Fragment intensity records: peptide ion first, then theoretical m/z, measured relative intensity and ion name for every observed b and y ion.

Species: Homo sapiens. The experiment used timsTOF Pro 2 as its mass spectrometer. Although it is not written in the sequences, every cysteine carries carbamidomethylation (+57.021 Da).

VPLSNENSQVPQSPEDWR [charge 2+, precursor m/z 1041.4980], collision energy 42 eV
361.198 100 y2
640.330 31 b6
702.321 33 y5
789.353 67 y6
969.464 69 b9

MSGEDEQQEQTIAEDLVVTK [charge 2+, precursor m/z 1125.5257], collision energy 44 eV
248.160 80 y2
446.297 16 y4
559.381 100 y5
803.451 66 y7
874.488 16 y8

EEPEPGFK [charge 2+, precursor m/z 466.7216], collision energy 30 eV
259.092 5 b2
294.181 13 y2
351.203 6 y3
448.255 100 y4
577.298 12 y5
674.351 22 y6
803.393 3 y7

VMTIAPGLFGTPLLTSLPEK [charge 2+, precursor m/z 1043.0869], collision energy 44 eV
332.164 68 b3
373.208 60 y3
445.248 56 b4
486.292 16 y4
516.285 100 b5
573.324 45 y5
997.593 37 y9
1088.581 56 b11
1155.662 16 y11

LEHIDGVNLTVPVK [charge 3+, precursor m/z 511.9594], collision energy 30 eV
243.134 38 b2
246.181 28 y2
328.721 19 y6++
343.234 100 y3
380.193 44 b3
439.722 18 b8++
442.302 48 y4
493.277 51 b4
543.350 45 y5
546.788 31 b10++
596.322 26 b11++
608.304 55 b5
656.434 31 y6
665.325 84 b6
764.394 65 b7
770.477 72 y7
878.437 26 b8
991.521 6 b9

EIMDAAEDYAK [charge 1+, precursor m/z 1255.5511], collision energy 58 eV
374.174 21 b3
381.213 36 y3
489.201 100 b4
496.240 33 y4
560.238 21 b5
625.283 52 y5
631.276 16 b6
696.320 55 y6
760.318 12 b7
767.357 58 y7
875.345 44 b8
882.384 41 y8
1013.424 35 y9
1038.408 29 b9
1126.509 39 y10

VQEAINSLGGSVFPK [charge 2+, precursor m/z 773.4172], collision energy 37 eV
228.134 66 b2
244.166 50 y2
357.177 92 b3
391.234 14 y3
428.214 26 b4
490.302 48 y4
541.298 27 b5
577.334 100 y5
634.356 47 y6
655.341 10 b6
691.377 72 y7
742.373 30 b7
855.457 10 b8
891.493 10 y9
912.479 10 b9
1005.536 14 y10
1118.620 23 y11
1189.658 10 y12